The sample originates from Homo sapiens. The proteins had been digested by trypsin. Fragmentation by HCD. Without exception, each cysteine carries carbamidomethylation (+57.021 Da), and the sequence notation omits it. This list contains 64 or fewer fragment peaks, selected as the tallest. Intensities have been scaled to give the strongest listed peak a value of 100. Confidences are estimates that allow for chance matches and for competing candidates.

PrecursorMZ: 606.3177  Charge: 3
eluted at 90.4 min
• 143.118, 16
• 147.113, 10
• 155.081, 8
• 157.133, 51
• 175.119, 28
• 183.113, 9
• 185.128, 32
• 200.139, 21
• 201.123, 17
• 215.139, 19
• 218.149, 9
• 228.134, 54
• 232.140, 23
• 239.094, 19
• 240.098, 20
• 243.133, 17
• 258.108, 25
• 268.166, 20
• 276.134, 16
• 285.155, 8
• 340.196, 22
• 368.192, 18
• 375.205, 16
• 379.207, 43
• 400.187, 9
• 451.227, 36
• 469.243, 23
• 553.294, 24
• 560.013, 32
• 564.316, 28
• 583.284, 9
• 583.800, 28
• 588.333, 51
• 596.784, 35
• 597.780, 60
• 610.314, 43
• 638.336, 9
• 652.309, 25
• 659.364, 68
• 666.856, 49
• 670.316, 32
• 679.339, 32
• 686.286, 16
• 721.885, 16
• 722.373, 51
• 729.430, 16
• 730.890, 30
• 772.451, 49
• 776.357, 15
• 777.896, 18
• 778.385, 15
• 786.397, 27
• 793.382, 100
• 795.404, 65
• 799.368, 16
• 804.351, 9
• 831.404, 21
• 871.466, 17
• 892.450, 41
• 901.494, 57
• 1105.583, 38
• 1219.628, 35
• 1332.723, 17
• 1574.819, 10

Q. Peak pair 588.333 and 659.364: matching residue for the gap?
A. Subtraction gives 71.031, which matches the residue mass of alanine (A) (71.037).

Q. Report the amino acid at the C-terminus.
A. Lysine, i.e. K.

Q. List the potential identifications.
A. (carb)-ALEQLNGFELAGRPMK
Est. probability: 0.99
Runners-up: none

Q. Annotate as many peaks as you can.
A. {"y(1)": 147.113, "internal LA-CO": 157.133, "internal LA": 185.128, "a(2)": 200.139, "internal LE-CO": 215.139, "b(2)": 228.134, "internal EQ-H2O": 240.098, "internal LE": 243.133, "internal EQ": 258.108, "internal LNG": 285.155, "y(3)": 375.205, "y(10) 2+": 553.294, "y(5)": 588.333, "y(11) 2+": 610.314, "y(6)": 659.364, "y(12) 2+": 666.856, "b(13) 2+": 721.885, "y(13)-NH3 2+": 722.373, "y(13) 2+": 730.890, "y(7)": 772.451, "y(14)-H2O 2+": 786.397, "y(14) 2+": 795.404, "y(8)": 901.494, "y(10)": 1105.583, "y(11)": 1219.628, "y(12)": 1332.723}

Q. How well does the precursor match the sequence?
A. The error is +0.6 ppm, given a calculated m/z of 606.3173.

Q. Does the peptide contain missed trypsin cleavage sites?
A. The peptide contains none.

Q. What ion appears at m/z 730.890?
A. At m/z 730.890 the ion is y(13) 2+, which denotes the last 13 residues (QLNGFELAGRPMK), charge 2+.